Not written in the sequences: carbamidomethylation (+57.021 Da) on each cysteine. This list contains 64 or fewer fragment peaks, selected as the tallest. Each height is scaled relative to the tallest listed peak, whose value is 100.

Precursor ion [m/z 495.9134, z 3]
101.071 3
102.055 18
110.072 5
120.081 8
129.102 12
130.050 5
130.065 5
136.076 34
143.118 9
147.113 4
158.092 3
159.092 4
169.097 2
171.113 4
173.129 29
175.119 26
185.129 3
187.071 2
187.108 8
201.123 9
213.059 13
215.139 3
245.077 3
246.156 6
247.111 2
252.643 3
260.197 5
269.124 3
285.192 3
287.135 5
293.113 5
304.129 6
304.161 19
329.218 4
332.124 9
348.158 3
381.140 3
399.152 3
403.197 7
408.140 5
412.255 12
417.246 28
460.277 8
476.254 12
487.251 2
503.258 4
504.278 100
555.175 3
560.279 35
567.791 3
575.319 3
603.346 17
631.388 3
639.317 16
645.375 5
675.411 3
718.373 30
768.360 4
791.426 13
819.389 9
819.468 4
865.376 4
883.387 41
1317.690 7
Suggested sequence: KTVM[Oxidation]YEDVSLER (confidence 0.99)
Calculated monoisotopic mass: 1484.7181 Da
Error: +0.2 ppm
Cleavages seen: 9 of 11
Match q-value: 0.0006
Neutral mass: 1484.718 Da
Order not fixed by the main ion series: K1-V3
Annotated peaks: 102.06 = imm. E, 136.08 = imm. Y, 158.09 = y1-NH3, 169.10 = internal-VS-H2O, 173.13 = internal-TV-CO, 175.12 = y1, 187.11 = internal-VS, 201.12 = internal-TV, 245.08 = internal-ED, 247.11 = internal-VM[Oxidation], 252.64 = y4++, 287.14 = y2-NH3, 293.11 = internal-YE, 304.16 = y2, 329.22 = b3, 348.16 = internal-TVM[Oxidation], 408.14 = internal-YED, 412.26 = b4-CH4SO, 417.25 = y3, 476.25 = b4, 487.25 = y4-NH3, 504.28 = y4, 555.18 = internal-M[Oxidation]YED, 575.32 = b5-CH4SO, 603.35 = y5, 639.32 = b5, 718.37 = y6, 768.36 = b6, 819.39 = b7-CH4SO, 865.38 = b7-H2O, 883.39 = b7

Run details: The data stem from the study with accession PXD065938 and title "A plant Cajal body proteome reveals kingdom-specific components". The sample was prepared from Nicotiana benthamiana. Sample conditions: material: leaf; extract: streptavidin-enriched biotinylated proteins; treatment: biotin labelling; method: Q Exactive HF, top7; pooled peak list. The digestion used trypsin. Note that fragments of known charge are reported as if singly charged.